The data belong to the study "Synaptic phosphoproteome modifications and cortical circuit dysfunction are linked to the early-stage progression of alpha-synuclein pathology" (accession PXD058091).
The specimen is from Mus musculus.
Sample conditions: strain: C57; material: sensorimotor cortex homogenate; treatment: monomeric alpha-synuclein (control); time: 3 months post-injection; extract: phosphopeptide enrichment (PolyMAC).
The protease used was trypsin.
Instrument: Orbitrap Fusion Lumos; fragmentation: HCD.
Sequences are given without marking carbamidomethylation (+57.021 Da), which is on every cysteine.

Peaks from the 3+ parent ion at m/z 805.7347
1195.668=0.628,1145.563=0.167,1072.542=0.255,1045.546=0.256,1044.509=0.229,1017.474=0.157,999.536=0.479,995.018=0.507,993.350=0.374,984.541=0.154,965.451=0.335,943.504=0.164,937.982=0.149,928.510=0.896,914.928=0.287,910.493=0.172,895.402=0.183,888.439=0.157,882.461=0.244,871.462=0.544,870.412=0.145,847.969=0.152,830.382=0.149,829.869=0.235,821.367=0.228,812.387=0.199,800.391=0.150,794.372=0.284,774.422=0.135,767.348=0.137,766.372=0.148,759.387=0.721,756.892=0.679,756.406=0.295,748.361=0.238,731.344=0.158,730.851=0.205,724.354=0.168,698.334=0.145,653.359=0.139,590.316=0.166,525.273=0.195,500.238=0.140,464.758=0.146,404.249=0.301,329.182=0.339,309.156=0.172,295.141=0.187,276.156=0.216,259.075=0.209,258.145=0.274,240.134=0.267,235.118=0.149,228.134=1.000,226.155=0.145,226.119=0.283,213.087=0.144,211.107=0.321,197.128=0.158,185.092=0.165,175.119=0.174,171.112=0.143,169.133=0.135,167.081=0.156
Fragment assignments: 276.16 y2, 404.25 y3, 590.32 y5, 928.51 y9, 464.76 y9²⁺, 999.54 y10, 1195.67 y12, 228.13 b2, 329.18 b3, 821.37 b15²⁺, 258.15 y2-H2O, 910.49 y9-H2O, 882.46 y17-H3PO4²⁺, 995.02 y19-H3PO4²⁺, 1045.55 y20-H3PO4²⁺, 211.11 b2-NH3, 812.39 b15-H2O²⁺, 169.13 internal PV-CO, 171.11 internal VA, 197.13 internal PV, 226.12 internal PQ, 235.12 internal PH, 500.24 internal PHQH
Rank 1: VQTPQS(ph)PHQHPVAPGAIADKEK, probability 99%
Modified residues: phosphorylation on S6 | Calculated monoisotopic mass: 2414.1744 Da | Precursor error: +3.3 ppm | Matched intensity: 44% | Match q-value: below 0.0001